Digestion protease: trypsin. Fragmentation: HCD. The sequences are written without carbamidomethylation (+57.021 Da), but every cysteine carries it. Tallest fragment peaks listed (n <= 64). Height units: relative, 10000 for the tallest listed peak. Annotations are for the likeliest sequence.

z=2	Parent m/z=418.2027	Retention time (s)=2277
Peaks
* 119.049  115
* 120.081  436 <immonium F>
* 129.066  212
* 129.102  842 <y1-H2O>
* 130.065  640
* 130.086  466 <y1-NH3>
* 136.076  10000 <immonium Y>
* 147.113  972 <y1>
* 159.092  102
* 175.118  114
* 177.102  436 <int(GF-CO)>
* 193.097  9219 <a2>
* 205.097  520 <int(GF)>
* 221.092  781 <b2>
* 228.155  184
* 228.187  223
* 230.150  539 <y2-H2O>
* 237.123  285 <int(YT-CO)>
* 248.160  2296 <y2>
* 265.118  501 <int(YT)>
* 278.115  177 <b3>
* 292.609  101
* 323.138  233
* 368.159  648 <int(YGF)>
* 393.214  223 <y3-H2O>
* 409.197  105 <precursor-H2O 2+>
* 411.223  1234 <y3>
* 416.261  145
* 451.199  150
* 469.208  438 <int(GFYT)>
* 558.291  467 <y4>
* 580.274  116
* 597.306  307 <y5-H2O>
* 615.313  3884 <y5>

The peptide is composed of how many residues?
The peptide is 7 residues long.

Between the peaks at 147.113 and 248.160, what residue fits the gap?
Peak-to-peak difference 101.047; matches threonine (T), residue mass 101.048.

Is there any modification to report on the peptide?
Negative.

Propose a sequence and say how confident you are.
1) GYGFYTK (99%)